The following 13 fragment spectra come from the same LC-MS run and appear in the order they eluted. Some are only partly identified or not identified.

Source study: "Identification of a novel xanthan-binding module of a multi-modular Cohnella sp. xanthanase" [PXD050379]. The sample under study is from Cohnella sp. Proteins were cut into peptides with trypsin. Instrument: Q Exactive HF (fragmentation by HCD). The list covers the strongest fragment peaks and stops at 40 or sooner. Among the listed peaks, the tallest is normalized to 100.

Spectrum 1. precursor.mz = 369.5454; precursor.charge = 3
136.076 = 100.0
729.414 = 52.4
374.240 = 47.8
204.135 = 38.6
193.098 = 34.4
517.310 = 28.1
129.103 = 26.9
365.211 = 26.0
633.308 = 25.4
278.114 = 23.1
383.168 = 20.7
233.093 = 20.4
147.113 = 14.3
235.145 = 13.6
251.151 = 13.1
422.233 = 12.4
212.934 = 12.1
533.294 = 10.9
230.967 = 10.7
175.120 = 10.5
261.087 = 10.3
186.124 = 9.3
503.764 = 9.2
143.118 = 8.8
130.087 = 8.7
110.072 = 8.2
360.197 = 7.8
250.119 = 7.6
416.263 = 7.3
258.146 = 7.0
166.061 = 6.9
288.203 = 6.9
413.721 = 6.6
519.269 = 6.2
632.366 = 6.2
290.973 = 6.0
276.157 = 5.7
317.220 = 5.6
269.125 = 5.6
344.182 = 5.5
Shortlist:
1. IHPGNNVGIGK picked at isotope +1	secure, 99%
Peaks accounted for: 147.113 (y1), 204.135 (y2), 317.220 (y3), 374.240 (y4), 251.151 (b2), 519.269 (b5), 633.308 (b6), 129.103 (y1-H2O), 130.087 (y1-NH3), 186.124 (y2-H2O), 269.125 (int. PGN), 383.168 (int. PGNN), 110.072 (immonium H)

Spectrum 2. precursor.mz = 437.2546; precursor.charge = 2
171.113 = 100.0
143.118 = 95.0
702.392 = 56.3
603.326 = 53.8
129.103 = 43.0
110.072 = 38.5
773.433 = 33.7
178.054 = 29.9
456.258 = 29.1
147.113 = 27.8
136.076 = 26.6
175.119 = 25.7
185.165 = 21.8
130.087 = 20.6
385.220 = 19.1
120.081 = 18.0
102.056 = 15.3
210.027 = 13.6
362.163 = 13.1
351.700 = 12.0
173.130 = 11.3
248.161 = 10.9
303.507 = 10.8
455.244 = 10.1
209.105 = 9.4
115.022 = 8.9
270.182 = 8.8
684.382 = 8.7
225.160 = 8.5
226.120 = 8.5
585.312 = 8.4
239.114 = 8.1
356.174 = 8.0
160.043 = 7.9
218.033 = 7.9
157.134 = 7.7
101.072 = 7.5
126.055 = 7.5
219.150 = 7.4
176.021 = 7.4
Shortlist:
1. VAVFAHTK picked at isotope +1	secure, 99%
Peaks accounted for: 147.113 (y1), 248.161 (y2), 385.220 (y3), 456.258 (y4), 603.326 (y5), 702.392 (y6), 351.700 (y6^2), 773.433 (y7), 171.113 (b2), 270.182 (b3), 129.103 (y1-H2O), 130.087 (y1-NH3), 585.312 (y5-H2O), 684.382 (y6-H2O), 143.118 (a2), 209.105 (int. AH), 239.114 (int. HT), 356.174 (int. FAH), 455.244 (int. VFAH), 110.072 (immonium H), 120.081 (immonium F)

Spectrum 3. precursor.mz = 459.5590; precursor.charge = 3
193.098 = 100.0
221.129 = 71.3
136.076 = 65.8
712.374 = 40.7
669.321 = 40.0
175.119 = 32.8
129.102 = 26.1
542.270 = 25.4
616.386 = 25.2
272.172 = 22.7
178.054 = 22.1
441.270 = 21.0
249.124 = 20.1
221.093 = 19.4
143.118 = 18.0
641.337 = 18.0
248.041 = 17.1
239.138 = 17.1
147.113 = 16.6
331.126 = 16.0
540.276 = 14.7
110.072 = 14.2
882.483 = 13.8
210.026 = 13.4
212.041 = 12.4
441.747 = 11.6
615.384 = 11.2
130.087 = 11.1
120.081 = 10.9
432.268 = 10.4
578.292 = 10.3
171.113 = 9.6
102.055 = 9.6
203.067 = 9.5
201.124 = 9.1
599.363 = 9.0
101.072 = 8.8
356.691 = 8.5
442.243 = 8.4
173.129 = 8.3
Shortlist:
1. GYDSAGIAVHTER picked at isotope +1	secure, 99%
Peaks accounted for: 175.119 (y1), 542.270 (y4), 641.337 (y5), 712.374 (y6), 356.691 (y6^2), 882.483 (y8), 441.747 (y8^2), 578.292 (y11^2), 221.093 (b2), 193.098 (a2), 143.118 (int. GI-CO), 171.113 (int. GI), 203.067 (int. DS), 331.126 (int. DSAG), 102.055 (immonium E), 110.072 (immonium H), 136.076 (immonium Y)

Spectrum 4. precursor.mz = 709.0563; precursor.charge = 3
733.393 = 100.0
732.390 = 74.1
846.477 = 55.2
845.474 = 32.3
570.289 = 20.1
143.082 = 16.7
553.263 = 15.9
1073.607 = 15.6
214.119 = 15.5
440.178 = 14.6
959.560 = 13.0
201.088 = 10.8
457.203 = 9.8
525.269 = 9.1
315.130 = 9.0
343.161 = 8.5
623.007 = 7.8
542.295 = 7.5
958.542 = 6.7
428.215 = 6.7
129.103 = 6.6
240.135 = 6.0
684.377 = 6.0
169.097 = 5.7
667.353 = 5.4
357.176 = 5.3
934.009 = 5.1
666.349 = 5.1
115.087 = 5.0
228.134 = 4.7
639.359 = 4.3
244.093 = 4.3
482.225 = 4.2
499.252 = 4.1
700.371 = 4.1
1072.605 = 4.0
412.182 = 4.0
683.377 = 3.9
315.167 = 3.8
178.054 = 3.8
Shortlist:
1. EKPQEGTIIAVGAGAVGKDGAR picked at isotope +1	uncertain, 50%
2. anything else	uncertain, 50%
Peaks accounted for: 934.009 (y20^2), 623.007 (y20^3), 684.377 (y7-H2O), 240.135 (b2-H2O), 169.097 (b3-H2O^2), 667.353 (b14-H2O^2), 845.474 (b18-NH3^2)

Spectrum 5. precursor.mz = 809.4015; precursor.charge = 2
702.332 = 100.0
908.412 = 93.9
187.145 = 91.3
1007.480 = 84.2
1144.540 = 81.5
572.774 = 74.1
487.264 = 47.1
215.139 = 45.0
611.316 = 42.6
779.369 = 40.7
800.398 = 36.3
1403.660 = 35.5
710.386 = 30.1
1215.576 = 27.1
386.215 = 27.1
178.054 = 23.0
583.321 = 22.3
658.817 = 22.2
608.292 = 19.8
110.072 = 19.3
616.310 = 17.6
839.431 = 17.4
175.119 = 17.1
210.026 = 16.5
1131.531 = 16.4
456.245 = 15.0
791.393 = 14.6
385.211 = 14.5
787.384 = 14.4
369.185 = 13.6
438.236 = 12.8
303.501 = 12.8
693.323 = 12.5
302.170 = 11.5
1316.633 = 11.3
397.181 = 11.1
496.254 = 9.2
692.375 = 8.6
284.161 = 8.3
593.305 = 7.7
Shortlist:
1. TISTAHVEYETPNR	secure, 99%
Peaks accounted for: 175.119 (y1), 386.215 (y3), 487.264 (y4), 616.310 (y5), 779.369 (y6), 908.412 (y7), 1007.480 (y8), 1144.540 (y9), 572.774 (y9^2), 1215.576 (y10), 608.292 (y10^2), 1316.633 (y11), 658.817 (y11^2), 1403.660 (y12), 702.332 (y12^2), 215.139 (b2), 302.170 (b3), 611.316 (b6), 710.386 (b7), 839.431 (b8), 1131.531 (b10), 369.185 (y3-NH3), 693.323 (y12-H2O^2), 284.161 (b3-H2O), 385.211 (b4-H2O), 456.245 (b5-H2O), 593.305 (b6-H2O), 692.375 (b7-H2O), 187.145 (a2), 583.321 (a6), 800.398 (precursor-H2O^2), 397.181 (int. STAH), 110.072 (immonium H)

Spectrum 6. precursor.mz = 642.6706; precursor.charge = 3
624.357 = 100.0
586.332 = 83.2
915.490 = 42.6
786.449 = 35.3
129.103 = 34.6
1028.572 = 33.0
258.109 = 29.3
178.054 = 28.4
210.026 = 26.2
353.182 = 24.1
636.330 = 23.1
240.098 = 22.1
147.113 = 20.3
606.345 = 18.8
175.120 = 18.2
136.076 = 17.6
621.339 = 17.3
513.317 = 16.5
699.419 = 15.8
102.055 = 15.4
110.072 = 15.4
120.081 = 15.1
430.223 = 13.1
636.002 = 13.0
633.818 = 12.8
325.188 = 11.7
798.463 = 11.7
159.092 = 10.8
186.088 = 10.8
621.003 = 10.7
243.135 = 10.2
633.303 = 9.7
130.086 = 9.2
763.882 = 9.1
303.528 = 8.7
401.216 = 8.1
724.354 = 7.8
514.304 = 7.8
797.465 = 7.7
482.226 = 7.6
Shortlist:
1. WGPRPQHVQDVM[Oxidation]IAFK picked at isotope +1	uncertain, 60%
2. anything else	uncertain, 40%
Peaks accounted for: 147.113 (y1), 430.223 (b7^2), 724.354 (b12^2), 129.103 (y1-H2O), 130.086 (y1-NH3), 353.182 (b6-NH3^2), 621.003 (precursor-CH4SO^3), 636.330 (precursor-H2O^3), 110.072 (immonium H), 120.081 (immonium F), 159.092 (immonium W), 621.339 (precursor-CH4SO^3 13C)

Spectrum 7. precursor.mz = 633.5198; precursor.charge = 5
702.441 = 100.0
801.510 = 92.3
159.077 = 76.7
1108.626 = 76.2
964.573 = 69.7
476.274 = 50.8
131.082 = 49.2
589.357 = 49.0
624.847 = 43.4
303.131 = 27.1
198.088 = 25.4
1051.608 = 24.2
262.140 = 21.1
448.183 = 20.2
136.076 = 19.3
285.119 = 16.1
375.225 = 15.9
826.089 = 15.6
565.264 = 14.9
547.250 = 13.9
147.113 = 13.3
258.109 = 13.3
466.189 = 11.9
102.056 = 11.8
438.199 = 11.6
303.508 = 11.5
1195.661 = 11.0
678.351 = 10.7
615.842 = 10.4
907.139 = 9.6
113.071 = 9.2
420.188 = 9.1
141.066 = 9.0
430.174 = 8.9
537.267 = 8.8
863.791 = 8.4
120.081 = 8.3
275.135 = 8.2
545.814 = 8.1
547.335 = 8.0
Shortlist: unassigned

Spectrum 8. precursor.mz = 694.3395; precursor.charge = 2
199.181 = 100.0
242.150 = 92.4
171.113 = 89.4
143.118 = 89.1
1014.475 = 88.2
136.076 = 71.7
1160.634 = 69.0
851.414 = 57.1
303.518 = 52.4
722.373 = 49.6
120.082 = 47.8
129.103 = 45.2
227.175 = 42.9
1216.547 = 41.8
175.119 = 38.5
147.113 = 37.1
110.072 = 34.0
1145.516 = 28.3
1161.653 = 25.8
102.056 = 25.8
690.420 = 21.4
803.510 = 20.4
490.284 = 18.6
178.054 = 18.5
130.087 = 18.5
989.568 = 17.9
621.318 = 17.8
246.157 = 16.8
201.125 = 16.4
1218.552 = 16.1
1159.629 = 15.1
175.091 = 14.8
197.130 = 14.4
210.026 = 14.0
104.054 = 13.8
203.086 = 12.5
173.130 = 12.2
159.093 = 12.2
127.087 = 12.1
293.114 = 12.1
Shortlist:
1. AVAMYETMMLAR picked at isotope +1	secure, 99%
Peaks accounted for: 175.119 (y1), 246.157 (y2), 490.284 (y4), 621.318 (y5), 722.373 (y6), 851.414 (y7), 1014.475 (y8), 1145.516 (y9), 1216.547 (y10), 171.113 (b2), 242.150 (b3), 143.118 (a2), 175.091 (int. AM-CO), 203.086 (int. AM), 293.114 (int. YE), 102.056 (immonium E), 104.054 (immonium M), 136.076 (immonium Y)

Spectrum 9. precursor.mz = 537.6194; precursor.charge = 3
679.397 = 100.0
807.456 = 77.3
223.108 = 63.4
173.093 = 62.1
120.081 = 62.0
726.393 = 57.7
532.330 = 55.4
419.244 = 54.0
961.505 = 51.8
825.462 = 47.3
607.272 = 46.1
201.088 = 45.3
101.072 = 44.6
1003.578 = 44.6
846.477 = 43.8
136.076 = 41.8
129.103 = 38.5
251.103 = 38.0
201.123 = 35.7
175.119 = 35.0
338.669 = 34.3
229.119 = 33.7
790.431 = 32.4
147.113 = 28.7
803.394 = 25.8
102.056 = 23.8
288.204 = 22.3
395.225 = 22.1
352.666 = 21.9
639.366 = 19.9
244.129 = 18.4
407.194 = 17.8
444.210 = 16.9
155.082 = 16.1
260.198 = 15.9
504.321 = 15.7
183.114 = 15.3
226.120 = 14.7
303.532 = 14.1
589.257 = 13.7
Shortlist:
1. AEDKYPVQFLMIR picked at isotope +1	secure, 99%
Peaks accounted for: 175.119 (y1), 288.204 (y2), 419.244 (y3), 532.330 (y4), 679.397 (y5), 807.456 (y6), 1003.578 (y8), 201.088 (b2), 444.210 (b4), 607.272 (b5), 352.666 (b6^2), 803.394 (b7), 790.431 (y6-NH3), 589.257 (b5-H2O), 173.093 (a2), 244.129 (int. DK), 407.194 (int. DKY), 101.072 (immonium Q), 102.056 (immonium E), 120.081 (immonium F), 136.076 (immonium Y)

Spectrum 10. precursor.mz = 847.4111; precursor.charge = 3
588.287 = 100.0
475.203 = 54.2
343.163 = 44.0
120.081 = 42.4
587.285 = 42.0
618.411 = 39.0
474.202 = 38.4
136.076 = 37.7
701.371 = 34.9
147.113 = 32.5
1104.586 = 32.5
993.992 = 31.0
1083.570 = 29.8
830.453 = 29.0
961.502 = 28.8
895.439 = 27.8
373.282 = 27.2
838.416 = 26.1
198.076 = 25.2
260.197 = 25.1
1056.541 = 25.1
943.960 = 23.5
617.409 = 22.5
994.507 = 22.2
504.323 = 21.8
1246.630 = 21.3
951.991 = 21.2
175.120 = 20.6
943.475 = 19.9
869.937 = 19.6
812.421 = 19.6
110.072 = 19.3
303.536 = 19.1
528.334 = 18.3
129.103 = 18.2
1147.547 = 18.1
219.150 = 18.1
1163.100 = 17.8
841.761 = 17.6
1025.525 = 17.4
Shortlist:
1. TSDADFLTSC[Carbamidomethyl]SLHPMPTGSVFIR picked at isotope +1	uncertain, 60%
2. anything else	uncertain, 40%
Peaks accounted for: 175.120 (y1), 1104.586 (y10), 895.439 (y16^2), 951.991 (y17^2), 1025.525 (y18^2), 943.475 (y17-NH3^2), 110.072 (immonium H), 120.081 (immonium F)

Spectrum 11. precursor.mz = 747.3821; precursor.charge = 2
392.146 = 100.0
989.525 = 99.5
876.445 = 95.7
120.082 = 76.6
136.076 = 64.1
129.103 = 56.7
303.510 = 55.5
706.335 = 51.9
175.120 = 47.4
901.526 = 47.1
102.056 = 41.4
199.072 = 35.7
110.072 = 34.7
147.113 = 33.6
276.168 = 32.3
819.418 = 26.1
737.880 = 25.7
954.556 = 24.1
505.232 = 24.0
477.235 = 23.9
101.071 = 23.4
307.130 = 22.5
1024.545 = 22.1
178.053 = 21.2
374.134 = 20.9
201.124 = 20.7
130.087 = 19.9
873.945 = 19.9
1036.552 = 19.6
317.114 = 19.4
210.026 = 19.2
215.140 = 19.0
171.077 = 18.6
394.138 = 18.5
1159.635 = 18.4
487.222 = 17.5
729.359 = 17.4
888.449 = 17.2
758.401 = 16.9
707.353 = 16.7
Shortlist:
1. [Acetyl]-EYGIIGISEVDTR	outside chance, 30%
2. anything else	favoured, 70%
Peaks accounted for: 175.120 (y1), 276.168 (y2), 706.335 (y6), 819.418 (y7), 876.445 (y8), 989.525 (y9), 1159.635 (y11), 392.146 (b3), 505.232 (b4), 317.114 (b2-H2O), 374.134 (b3-H2O), 487.222 (b4-H2O), 307.130 (a2), 477.235 (a4), 201.124 (int. IS), 102.056 (immonium E), 136.076 (immonium Y)

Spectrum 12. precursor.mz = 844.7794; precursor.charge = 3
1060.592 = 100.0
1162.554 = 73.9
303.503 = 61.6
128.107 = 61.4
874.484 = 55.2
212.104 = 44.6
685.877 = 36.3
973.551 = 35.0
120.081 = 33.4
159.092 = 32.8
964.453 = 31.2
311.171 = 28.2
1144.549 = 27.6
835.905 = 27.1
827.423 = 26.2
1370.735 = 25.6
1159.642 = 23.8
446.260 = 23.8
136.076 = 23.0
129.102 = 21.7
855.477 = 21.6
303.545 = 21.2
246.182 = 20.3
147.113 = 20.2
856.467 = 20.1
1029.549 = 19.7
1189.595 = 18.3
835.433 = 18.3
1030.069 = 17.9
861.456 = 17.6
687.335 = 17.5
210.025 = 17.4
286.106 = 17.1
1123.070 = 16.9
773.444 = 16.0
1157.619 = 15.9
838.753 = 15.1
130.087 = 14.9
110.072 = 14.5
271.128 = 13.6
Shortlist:
1. [Carbamyl]-LNGM[Oxidation]SFRVPTPNVSVTDLVAEVK	favoured, 80%
2. anything else	outside chance, 20%
Peaks accounted for: 147.113 (y1), 246.182 (y2), 446.260 (y4), 773.444 (y7), 874.484 (y8), 973.551 (y9), 1060.592 (y10), 1159.642 (y11), 1370.735 (y13), 685.877 (y13^2), 1029.549 (y19^2), 964.453 (b8), 1162.554 (b10), 687.335 (b12^2), 130.087 (y1-NH3), 856.467 (y8-H2O), 1123.070 (y21-NH3^2), 1144.549 (b10-H2O), 129.102 (a1), 212.104 (int. PN), 311.171 (int. PNV), 120.081 (immonium F)

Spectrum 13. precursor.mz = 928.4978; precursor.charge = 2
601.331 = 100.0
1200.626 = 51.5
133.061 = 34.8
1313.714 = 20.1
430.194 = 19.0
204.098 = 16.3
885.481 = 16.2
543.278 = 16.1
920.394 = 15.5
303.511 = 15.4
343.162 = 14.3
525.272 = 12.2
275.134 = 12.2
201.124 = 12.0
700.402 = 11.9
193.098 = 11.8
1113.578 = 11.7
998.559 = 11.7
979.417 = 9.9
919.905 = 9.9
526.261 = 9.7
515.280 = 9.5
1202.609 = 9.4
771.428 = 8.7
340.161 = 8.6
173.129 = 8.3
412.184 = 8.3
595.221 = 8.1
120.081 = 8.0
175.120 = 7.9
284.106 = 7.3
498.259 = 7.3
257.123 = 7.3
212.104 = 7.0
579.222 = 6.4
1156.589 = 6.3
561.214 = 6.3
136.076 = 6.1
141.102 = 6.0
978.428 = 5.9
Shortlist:
1. SLNDLISDLNAVP[Oxidation]EAIR	favoured, 70%
2. anything else	outside chance, 30%
Peaks accounted for: 175.120 (y1), 601.331 (y5), 700.402 (y6), 771.428 (y7), 885.481 (y8), 998.559 (y9), 1113.578 (y10), 1200.626 (y11), 1313.714 (y12), 201.124 (b2), 430.194 (b4), 543.278 (b5), 1156.589 (b11), 412.184 (b4-H2O), 525.272 (b5-H2O), 173.129 (a2), 515.280 (a5), 343.162 (int. LND)